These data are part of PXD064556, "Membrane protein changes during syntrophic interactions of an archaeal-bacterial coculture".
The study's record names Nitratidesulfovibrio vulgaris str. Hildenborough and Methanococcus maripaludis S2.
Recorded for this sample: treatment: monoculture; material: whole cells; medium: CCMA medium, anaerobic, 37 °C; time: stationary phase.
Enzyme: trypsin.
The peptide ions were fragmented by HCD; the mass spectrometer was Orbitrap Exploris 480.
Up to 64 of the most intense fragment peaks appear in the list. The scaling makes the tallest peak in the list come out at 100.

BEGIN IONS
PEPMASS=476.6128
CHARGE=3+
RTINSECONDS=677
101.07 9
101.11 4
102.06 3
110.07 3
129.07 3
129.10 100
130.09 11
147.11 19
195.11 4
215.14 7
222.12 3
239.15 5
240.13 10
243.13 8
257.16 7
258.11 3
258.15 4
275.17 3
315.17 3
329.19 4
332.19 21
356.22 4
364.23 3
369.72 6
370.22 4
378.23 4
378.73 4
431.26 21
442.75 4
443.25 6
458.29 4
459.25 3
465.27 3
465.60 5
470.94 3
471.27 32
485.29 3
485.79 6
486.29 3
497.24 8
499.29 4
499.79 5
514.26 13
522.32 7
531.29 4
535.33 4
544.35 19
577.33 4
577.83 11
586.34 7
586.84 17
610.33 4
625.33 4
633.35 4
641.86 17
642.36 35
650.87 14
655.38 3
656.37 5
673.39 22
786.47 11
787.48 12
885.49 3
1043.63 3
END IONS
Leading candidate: KQEGAKLEIVGQK
Probability correct: 0.99
Next best: -
PTMs: none
Monoisotopic mass: 1426.8144 Da
Precursor mass error: +1.5 ppm
Backbone bonds with an ion: 9 of 12
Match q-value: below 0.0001
Protein: DUF22 domain-containing protein (MMP1047, Q6LYE4)
Residues: 19-31
Protein's organism: Methanococcus maripaludis
Precursor neutral mass: 1426.817 Da
Annotation: 129.10 y1-H2O+ | 642.36 b6+ | 673.39 y6+ | 431.26 y4+ | 332.19 y3+ | 147.11 y1+ | 544.35 y5+ | 514.26 b5+ | 786.47 y7+ | 130.09 y1-NH3+ | 240.13 b2-NH3+ | 101.07 immonium Q | 243.13 internal LE | 497.24 b5-NH3+ | 215.14 internal LE-CO | 586.34 y11++ | 257.16 b2+ | 239.15 b2-H2O+ | 258.15 y2-NH3+ | 625.33 b6-NH3+ | 101.11 a1+ | 499.29 b9++ | 356.22 internal LEI | 577.33 b11++ | 442.75 b8++ | 102.06 immonium E | 655.38 y6-H2O+ | 470.94 precursor-NH3+++ | 275.17 y2+ | 315.17 y3-NH3+ | 258.11 internal QE | 129.07 internal GA